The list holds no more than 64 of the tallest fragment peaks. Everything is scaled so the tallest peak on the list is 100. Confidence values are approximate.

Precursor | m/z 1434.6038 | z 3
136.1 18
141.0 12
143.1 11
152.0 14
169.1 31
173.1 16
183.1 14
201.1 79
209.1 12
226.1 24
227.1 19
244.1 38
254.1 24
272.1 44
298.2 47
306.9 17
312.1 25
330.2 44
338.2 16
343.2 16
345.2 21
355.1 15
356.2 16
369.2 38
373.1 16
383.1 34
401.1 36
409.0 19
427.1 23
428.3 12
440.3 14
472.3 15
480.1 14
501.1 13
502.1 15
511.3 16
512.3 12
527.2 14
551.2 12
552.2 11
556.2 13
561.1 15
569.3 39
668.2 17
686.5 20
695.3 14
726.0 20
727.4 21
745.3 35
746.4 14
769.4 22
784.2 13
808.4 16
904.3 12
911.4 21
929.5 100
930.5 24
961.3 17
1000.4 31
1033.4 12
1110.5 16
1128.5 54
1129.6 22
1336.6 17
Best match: no reliable match

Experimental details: Sample origin: Mus musculus. MS/MS acquired on Orbitrap Fusion Lumos. Fragment masses are of low resolution, good to about 0.5 m/z.